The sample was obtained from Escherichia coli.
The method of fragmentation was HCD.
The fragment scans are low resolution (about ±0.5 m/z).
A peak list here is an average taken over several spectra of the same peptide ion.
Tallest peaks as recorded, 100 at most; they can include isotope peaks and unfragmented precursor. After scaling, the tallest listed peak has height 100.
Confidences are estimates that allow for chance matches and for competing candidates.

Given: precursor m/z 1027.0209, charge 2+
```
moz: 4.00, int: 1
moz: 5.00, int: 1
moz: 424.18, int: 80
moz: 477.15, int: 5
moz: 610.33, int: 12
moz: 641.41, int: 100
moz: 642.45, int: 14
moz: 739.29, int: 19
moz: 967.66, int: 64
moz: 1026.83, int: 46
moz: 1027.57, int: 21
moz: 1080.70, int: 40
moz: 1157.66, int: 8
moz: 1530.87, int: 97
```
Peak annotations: y6 641.41, y9 +VLN 967.66, y10 +L 1080.70, y14 1530.87, b3 +M[+15.9949]EM[+15.9949] 424.18, b5 +VS 610.33, b6-H2O 739.29, a10 1157.66, y6 iso1 642.45
Top hit: M[+15.9949]EM[+15.9949]VSFSELVLNPVAQVK (confidence 90%)
Calculated mass: 2052.0272 Da | Intensity explained: 86% | Cleavages seen: 6 of 17 | Source protein: Cytochrome bd-I ubiquinol oxidase subunit 1 (cydA, P0ABJ9) | Taxon: Escherichia coli